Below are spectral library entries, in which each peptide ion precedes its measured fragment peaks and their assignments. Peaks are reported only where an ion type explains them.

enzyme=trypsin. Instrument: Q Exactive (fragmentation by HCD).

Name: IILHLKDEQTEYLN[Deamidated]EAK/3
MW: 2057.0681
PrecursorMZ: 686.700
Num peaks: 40
110.072 41 immonium H
129.102 72 y1-H2O
130.087 12 y1-NH3
136.076 27 immonium Y
147.113 23 y1
199.181 100 a2
200.140 13 y2-H2O
201.124 8 y2-NH3
213.086 5 TE-H2O internal
217.082 9 DE-CO internal
218.150 42 y2
223.155 17 LH-CO internal
227.175 53 b2
231.099 6 TE internal
245.077 10 DE internal
251.150 43 LH internal
258.108 5 EQ internal
329.183 23 y3-H2O
347.192 24 y3
364.234 24 ILH internal
394.164 5 TEY internal
449.321 5 a4
462.220 47 y4
477.323 16 b4
573.614 6 y14+++
575.303 26 y5
590.403 8 b5
660.858 6 b11++
738.363 33 y6
782.379 5 y13-H2O++
791.388 12 y13++
851.404 7 y14-NH3++
859.917 18 y14++
867.418 17 y7
907.451 5 y15-H2O++
916.467 17 y15++
916.963 22 y15++ isotope
968.460 21 y8
1340.574 7 y11
1468.682 7 y12
ID confidence: very strong, 99%

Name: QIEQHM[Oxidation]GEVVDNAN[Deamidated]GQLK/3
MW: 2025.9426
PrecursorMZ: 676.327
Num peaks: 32
110.072 43 immonium H
129.103 57 y1-H2O
130.087 13 y1-NH3
147.113 25 y1
214.155 67 a2
224.140 14 b2-H2O
225.123 15 b2-NH3
260.196 19 y2
301.115 24 DNA internal
309.654 16 b5-H2O++
383.171 23 b6-H2O++
388.257 12 y3
430.702 12 y8++
445.276 82 y4
476.203 86 b8-H2O++
485.209 16 b8++
525.736 37 b9-H2O++
560.302 80 y5
618.292 19 b5-H2O
631.344 58 y6
689.800 12 b12-H2O++
745.391 51 y7
764.845 12 y14++
823.341 21 b7-NH3
843.384 35 y8-NH3
860.413 100 y8
884.900 12 y16-NH3++
942.449 14 y9-NH3
951.390 15 b8-H2O
952.381 76 b8-NH3
959.474 52 y9
1051.455 52 b9-NH3
ID confidence: very strong, 98%

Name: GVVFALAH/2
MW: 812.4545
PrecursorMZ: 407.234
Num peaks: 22
110.072 18 immonium H
120.081 37 immonium F
129.102 73 a2
156.077 73 y1
157.097 32 b2
157.134 3 AL-CO internal
185.128 6 AL internal
191.118 3 FA-CO internal
209.104 6 y2-H2O
219.112 9 FA internal
219.149 21 VF-CO internal
227.114 31 y2
247.145 10 VF internal
256.166 10 b3
318.181 11 VFA internal
332.197 9 FAL internal
340.198 9 y3
403.236 5 b4
411.234 22 y4
558.305 27 y5
587.351 100 b6
657.369 6 y6
ID confidence: very strong, 99%

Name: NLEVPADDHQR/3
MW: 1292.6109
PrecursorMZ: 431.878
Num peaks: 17
110.072 15 immonium H
175.119 36 y1
200.139 59 a2
211.108 12 b2-NH3
220.622 8 y3++
228.134 13 b2
284.126 8 PAD internal
303.177 6 y2
371.166 10 y6++
399.152 7 PADD internal
410.688 9 y7-H2O++
419.694 100 y7++
440.237 24 y3
555.264 13 y4
670.292 23 y5
741.329 30 y6
838.380 36 y7
ID confidence: very strong, 99%

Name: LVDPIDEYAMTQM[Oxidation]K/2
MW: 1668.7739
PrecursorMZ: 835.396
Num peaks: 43
129.102 8 y1-H2O
147.112 6 y1
183.149 60 PI-CO internal
185.093 13 DP-CO internal
185.165 100 a2
211.144 18 PI internal
213.088 22 DP internal
213.160 37 b2
229.117 5 ID internal
230.113 5 TQ internal
230.149 6 y2-CH4SO
245.078 5 DE internal
294.148 19 y2
326.171 47 DPI internal
328.187 31 b3
358.208 5 y3-CH4SO
404.195 8 y3-H2O
405.181 10 y3-NH3
422.202 7 y3
425.238 7 b4
441.198 19 DPID internal
455.214 13 PIDE internal
459.258 16 y4-CH4SO
479.180 6 DEYA internal
523.255 33 y4
590.294 15 y5-CH4SO
618.274 6 PIDEY internal
639.806 8 y11-CH4SO++
654.297 27 y5
661.333 25 y6-CH4SO
671.806 17 y11++
725.335 29 y6
824.398 18 y7-CH4SO
888.396 23 y7
953.439 13 y8-CH4SO
1017.435 16 y8
1068.466 33 y9-CH4SO
1132.466 53 y9
1181.552 9 y10-CH4SO
1245.539 7 y10
1278.608 23 y11-CH4SO
1342.605 15 y11
1457.608 9 y12
ID confidence: very strong, 99%